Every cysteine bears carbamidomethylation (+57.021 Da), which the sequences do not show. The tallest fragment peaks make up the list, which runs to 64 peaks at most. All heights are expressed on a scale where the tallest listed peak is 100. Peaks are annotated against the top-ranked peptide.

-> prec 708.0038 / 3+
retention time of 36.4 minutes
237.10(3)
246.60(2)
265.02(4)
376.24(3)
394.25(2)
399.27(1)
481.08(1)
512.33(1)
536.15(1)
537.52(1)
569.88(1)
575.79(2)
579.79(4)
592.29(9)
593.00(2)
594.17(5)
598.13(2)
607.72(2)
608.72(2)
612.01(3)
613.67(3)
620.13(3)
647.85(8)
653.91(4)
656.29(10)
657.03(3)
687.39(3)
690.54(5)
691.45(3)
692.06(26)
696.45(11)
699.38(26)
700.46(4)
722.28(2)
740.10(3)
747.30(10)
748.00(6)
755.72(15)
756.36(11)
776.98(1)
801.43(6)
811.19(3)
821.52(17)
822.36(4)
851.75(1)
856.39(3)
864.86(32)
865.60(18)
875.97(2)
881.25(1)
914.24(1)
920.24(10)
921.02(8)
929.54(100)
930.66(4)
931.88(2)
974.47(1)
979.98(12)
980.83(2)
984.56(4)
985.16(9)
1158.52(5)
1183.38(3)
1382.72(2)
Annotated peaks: a2 237.10 | b2 265.02 | y11^2 592.29 | b5-H2O 594.17 | y17^3 620.13 | y18^3 653.91 | y12^2 656.29 | y13^2 or b13^2 692.06 | y14-H2O^2 or y14-NH3^2 747.30 | y14^2 755.72 | b7 811.19 | y15^2 821.52 | y16^2 864.86 | y17^2 929.54 | y18^2 979.98
Peptide call: YTESMQAQGGSLEDLLSHR
Chance of being right: 0.99
Elemental formula: C88H140N26O33S
Precursor error: +4.7 ppm
Matched intensity: 55%
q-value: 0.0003
Protein match: DNA gyrase subunit B (gyrB, B2URM5)
Taxon: Akkermansia muciniphila
Observed mass: 2120.990 Da
Order not fixed by the main ion series: Q6-A7, G9-R19

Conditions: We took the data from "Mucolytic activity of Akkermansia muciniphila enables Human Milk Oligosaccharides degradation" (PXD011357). The origin of the sample is Akkermansia muciniphila ATCC BAA-835. Experimental condition: strain: Muc T (ATCC BAA-835); material: cells; genotype: wild type; medium: basal medium with 0.5% purified mucin; time: 15 h. The digestion used trypsin. How were the spectra acquired? On LTQ Orbitrap, using CID. Fragments were measured at unit resolution, so match them within 0.5 m/z.